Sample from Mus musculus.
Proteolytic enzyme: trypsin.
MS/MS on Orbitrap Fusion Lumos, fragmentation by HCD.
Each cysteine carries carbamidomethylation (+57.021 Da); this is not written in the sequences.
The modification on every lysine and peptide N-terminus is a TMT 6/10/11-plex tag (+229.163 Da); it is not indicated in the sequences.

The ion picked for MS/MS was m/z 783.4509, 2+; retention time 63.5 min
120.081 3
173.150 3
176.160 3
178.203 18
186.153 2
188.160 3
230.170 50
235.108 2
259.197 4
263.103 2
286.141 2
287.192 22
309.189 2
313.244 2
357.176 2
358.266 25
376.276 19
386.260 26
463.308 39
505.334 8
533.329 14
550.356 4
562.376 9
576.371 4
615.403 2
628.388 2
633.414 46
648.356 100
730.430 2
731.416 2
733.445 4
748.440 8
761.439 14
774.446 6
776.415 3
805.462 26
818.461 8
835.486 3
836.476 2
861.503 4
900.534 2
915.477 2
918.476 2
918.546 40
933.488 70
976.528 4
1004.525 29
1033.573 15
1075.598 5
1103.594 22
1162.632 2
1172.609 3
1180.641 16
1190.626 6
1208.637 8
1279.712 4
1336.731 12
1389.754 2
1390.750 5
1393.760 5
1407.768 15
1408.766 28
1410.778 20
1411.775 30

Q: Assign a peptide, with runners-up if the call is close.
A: GVFDLGDAVSK (99%)

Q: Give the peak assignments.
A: immonium F (120.081) | tag ion (230.170) | int(FD-CO) (235.108) | a1 (259.197) | int(FD) (263.103) | int(DLG) (286.141) | b1 (287.192) | int(LGDA) (357.176) | a2 (358.266) | y1 (376.276) | b2 (386.260) | y2 (463.308) | a3 (505.334) | b3 (533.329) | y3 (562.376) | y4-H2O (615.403) | y4 (633.414) | b4 (648.356) | y5-H2O (730.430) | y5-NH3 (731.416) | a5 (733.445) | y5 (748.440) | b5 (761.439) | parent-H2O++ (774.446) | y6 (805.462) | b6 (818.461) | y7-H2O (900.534) | b7-H2O (915.477) | y7 (918.546) | b7 (933.488) | a8 (976.528) | b8 (1004.525) | y8 (1033.573) | a9 (1075.598) | b9 (1103.594) | y9-H2O (1162.632) | b10-H2O (1172.609) | y9 (1180.641) | b10 (1190.626) | y10 (1279.712)